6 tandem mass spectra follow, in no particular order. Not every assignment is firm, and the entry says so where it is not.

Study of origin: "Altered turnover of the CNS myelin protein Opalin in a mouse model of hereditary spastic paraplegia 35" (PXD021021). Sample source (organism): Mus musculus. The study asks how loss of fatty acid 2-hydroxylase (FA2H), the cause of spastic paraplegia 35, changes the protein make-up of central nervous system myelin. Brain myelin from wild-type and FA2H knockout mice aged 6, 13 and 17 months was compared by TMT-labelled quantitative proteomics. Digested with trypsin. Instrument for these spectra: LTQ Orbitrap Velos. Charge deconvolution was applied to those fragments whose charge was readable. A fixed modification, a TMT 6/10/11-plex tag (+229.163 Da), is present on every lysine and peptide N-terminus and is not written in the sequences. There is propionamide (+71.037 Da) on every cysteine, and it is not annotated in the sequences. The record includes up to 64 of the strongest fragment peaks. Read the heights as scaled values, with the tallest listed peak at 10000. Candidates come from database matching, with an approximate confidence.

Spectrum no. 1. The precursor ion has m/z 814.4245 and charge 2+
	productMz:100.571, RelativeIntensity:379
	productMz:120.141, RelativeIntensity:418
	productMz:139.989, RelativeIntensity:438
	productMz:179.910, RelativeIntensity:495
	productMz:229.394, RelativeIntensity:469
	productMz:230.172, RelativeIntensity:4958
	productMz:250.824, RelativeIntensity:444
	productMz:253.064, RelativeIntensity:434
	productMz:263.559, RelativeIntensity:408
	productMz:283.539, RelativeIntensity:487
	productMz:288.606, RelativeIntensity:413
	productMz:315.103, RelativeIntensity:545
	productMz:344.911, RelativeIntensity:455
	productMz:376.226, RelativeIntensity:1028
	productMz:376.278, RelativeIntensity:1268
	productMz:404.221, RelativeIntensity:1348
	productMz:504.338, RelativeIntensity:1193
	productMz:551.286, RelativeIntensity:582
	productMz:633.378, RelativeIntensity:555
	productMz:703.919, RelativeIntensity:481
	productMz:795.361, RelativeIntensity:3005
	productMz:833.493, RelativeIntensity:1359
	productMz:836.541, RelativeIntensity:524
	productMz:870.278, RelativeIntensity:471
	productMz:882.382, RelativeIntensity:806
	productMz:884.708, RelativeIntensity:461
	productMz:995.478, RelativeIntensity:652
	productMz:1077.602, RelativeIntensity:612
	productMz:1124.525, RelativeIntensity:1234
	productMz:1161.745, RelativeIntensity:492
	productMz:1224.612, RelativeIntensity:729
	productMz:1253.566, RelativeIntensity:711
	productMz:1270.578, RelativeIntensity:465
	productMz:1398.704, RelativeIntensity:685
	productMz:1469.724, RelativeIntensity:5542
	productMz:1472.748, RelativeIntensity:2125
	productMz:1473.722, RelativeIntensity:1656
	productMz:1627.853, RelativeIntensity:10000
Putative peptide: CFEDSLEQK, firm, 99%
PTMs: only the fixed ones; Bonds covered: 7 of 8; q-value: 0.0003
Assignments: {"230.17": "cleaved tag", "376.23": "a1", "376.28": "y1", "404.22": "b1", "504.34": "y2", "551.29": "b2", "633.38": "y3", "795.36": "b4", "833.49": "y5", "882.38": "b5", "995.48": "b6", "1124.53": "b7", "1224.61": "y8", "1627.85": "p"}

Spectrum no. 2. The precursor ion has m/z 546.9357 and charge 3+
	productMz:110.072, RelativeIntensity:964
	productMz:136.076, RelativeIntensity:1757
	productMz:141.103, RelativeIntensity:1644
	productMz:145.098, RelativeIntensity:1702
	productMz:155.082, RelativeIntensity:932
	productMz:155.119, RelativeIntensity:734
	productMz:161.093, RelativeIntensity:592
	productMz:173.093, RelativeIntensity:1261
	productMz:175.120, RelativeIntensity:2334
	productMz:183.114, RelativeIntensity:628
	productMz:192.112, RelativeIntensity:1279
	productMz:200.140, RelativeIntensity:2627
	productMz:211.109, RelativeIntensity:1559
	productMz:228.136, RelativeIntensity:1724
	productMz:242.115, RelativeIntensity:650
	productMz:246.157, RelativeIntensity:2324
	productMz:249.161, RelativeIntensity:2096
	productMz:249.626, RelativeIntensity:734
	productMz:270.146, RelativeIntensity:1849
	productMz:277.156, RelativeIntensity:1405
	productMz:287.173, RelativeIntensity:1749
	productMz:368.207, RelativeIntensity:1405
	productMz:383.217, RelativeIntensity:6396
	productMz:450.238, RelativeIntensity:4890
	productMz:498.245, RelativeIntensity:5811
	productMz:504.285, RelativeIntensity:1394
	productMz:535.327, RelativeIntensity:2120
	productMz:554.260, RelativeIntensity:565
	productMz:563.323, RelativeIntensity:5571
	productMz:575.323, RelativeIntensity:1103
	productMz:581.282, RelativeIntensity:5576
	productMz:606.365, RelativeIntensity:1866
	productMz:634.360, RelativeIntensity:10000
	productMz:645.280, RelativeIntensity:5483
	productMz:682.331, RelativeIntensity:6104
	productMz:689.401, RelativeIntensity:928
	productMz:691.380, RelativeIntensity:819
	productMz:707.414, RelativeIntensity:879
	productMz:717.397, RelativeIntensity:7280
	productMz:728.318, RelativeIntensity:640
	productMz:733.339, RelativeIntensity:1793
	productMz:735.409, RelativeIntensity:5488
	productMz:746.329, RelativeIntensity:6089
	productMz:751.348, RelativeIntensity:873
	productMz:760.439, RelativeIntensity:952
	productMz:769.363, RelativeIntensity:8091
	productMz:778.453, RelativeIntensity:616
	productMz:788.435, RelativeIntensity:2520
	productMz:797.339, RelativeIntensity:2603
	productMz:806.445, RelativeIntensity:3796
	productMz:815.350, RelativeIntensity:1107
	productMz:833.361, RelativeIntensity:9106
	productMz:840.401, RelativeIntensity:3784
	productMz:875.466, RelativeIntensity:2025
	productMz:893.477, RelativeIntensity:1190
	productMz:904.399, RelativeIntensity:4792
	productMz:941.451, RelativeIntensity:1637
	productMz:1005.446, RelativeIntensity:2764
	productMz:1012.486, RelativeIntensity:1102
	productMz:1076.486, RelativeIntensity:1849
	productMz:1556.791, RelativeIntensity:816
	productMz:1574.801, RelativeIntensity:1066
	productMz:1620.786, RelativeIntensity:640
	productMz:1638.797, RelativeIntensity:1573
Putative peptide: DSDPMETEEK, fair, 70%
Assignments: {"368.21": "y4^2+", "498.25": "y6^2+", "634.36": "y3", "717.40": "y4-18", "735.41": "y4", "904.40": "b6", "1005.45": "b7", "1638.80": "p"}

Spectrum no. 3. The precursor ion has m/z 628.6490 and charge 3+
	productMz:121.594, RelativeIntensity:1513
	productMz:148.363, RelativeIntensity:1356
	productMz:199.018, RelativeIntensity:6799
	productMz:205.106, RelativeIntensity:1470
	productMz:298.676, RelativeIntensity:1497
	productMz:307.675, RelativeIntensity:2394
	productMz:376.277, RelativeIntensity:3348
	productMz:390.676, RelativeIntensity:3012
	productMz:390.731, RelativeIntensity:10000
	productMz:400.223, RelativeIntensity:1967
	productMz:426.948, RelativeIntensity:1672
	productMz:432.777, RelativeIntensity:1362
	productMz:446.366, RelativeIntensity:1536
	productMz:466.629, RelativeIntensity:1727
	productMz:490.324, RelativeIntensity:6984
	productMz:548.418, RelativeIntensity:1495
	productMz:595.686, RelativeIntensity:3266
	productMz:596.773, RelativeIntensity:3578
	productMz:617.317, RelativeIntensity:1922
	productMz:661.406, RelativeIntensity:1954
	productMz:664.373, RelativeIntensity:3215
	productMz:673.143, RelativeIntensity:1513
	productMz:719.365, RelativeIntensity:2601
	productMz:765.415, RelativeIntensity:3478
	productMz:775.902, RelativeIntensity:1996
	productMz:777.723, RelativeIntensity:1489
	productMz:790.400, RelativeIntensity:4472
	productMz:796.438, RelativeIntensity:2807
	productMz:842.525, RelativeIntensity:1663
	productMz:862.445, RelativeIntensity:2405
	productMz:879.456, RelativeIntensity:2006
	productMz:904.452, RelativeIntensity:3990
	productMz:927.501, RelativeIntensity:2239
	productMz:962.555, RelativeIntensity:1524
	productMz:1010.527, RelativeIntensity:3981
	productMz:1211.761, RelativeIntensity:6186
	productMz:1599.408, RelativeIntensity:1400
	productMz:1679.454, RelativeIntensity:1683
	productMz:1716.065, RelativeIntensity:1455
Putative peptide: VDCTANTNTCNK, firm, 99%
PTMs: only the fixed ones; Bonds covered: 8 of 11; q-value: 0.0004
Assignments: {"376.28": "y1", "490.32": "y2", "664.37": "y3", "719.37": "b4", "765.42": "y4", "790.40": "b5", "862.45": "y5-17", "879.46": "y5", "904.45": "b6"}

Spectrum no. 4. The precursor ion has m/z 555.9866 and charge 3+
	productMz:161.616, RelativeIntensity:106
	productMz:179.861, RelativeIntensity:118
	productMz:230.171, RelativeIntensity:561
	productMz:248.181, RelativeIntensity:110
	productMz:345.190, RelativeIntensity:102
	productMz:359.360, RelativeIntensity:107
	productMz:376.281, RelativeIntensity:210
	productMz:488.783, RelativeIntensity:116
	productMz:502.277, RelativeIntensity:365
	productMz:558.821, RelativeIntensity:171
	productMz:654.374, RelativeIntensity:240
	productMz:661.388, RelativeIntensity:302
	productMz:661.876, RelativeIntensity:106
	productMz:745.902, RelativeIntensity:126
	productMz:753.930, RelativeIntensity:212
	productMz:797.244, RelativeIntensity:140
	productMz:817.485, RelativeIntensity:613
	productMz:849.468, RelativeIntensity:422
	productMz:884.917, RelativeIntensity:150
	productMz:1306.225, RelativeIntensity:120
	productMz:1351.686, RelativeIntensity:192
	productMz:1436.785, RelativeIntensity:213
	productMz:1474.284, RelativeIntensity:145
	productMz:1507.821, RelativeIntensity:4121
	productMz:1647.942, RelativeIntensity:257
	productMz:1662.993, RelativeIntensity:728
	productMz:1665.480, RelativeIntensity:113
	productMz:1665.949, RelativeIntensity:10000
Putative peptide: DKDGELCK, good, 90%
PTMs: only the fixed ones; Bonds covered: 5 of 7; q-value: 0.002
Assignments: {"230.17": "cleaved tag", "345.19": "b1", "376.28": "y1", "502.28": "b5^2+", "558.82": "b6^2+", "661.39": "y7^2+", "817.49": "b3", "849.47": "y5", "1665.95": "p"}

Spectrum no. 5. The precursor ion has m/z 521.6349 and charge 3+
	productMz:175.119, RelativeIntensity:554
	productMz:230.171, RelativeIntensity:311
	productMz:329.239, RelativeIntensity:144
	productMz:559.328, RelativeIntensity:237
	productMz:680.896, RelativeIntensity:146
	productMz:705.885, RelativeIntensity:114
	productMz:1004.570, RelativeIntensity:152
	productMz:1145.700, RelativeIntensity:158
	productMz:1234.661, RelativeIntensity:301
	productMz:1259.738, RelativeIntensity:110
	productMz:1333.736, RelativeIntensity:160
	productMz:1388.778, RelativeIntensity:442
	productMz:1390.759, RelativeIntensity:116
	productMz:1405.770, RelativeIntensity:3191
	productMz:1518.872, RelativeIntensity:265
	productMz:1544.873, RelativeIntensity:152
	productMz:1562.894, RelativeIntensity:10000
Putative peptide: VTETQKNER, good, 90%
PTMs: only the fixed ones; Bonds covered: 5 of 8; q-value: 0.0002
Assignments: {"175.12": "y1", "230.17": "cleaved tag", "329.24": "b1", "559.33": "b3", "1004.57": "y6", "1145.70": "b6", "1234.66": "y8", "1259.74": "b7", "1388.78": "b8", "1562.89": "p"}

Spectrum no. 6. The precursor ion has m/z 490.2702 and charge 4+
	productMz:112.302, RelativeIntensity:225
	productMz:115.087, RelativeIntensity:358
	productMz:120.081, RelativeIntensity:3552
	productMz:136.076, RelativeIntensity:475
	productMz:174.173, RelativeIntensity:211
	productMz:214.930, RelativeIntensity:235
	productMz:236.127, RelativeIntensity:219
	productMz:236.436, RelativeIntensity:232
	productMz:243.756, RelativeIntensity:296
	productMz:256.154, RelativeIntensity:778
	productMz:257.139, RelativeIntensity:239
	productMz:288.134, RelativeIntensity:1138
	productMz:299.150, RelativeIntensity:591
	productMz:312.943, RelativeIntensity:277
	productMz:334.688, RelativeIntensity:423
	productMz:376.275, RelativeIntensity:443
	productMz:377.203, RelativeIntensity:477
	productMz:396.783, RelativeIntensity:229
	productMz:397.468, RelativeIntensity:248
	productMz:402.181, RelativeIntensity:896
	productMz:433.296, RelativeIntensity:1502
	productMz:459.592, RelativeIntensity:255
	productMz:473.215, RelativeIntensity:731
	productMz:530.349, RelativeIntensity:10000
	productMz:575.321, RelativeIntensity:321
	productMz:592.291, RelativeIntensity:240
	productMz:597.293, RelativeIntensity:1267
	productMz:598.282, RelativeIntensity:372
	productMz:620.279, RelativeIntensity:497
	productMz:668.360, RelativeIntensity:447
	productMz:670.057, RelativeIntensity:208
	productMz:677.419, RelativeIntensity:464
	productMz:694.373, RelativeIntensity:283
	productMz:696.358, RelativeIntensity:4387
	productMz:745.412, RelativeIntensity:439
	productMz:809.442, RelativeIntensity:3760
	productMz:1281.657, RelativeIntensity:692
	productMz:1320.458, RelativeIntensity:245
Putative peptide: HGSANINDRSMLGK, good, 90%
PTMs: only the fixed ones; Bonds covered: 6 of 13; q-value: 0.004
Assignments: {"376.28": "y1", "433.30": "y2", "459.59": "y10^3+", "575.32": "y8^2+", "677.42": "y4", "696.36": "b5", "809.44": "b6", "1281.66": "b10"}